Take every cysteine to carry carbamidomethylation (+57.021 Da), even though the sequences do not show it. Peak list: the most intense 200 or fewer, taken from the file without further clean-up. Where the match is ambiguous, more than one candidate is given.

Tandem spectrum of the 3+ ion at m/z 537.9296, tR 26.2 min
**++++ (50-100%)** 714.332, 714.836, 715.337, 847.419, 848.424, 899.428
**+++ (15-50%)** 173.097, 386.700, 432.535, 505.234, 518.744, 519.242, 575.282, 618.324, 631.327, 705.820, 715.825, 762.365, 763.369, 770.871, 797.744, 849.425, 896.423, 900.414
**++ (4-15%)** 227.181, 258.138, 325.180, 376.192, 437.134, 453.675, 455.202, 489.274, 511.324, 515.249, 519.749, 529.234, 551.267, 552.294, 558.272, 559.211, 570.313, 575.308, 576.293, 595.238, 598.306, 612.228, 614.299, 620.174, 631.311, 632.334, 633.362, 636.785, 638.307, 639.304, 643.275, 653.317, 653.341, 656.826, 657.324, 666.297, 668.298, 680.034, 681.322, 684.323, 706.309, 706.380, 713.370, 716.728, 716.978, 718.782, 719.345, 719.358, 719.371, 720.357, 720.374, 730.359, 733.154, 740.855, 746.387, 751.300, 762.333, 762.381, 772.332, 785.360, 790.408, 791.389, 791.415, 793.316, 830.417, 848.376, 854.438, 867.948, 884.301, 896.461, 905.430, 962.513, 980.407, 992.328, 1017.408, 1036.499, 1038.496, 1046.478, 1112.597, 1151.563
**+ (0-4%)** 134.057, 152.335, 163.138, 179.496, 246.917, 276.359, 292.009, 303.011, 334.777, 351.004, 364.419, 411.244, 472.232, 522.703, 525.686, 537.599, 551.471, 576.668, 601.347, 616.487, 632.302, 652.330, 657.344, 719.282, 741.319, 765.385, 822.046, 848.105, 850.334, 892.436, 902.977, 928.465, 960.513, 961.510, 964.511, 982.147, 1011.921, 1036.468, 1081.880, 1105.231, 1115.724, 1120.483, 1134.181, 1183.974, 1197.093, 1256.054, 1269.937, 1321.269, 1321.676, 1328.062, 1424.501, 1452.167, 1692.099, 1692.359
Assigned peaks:
y3	411.244
y5	631.327
y6	762.365
y7	899.428
y8	1036.499
y8^2+	518.744
y9^2+	575.282
y10^2+	656.826
y11^2+	714.332
y12^2+	770.871
b5	576.293
b6	713.370
b9	1038.496
b12^2+	719.345
y5-NH3	614.299
y11-NH3^2+	705.820
YIHH internal	551.267
y8^2+ isotope	519.242
y5 isotope	632.334
y10^2+ isotope	657.324
y11^2+ isotope	714.836
y11^2+ 2nd isotope	715.337
ID: ALDYIHHMGYVHR
Posterior probability: 99%
Alternatives: n/a
Formula: C73H106N22O18S
Calculated monoisotopic mass: 1610.7776 Da
Mass error: -6.6 ppm
Matched intensity: 34%
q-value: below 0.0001
Species: Homo sapiens
Neutral mass: 1610.767 Da
Order not fixed by the main ion series: V11-H12
Likely interfering peptide: ILGATIENSR, 2+, precursor 537.30. Ions: y3 376.192, y4 505.234, y8 847.419, y9 960.513

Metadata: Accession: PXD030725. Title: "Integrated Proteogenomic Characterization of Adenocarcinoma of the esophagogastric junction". The sample comes from Homo sapiens. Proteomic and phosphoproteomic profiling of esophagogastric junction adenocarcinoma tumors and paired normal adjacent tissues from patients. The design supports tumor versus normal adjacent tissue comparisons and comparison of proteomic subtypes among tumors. Conditions of this sample: material: esophagogastric junction tissue. Proteolysis: trypsin. MS/MS acquired on autoflex.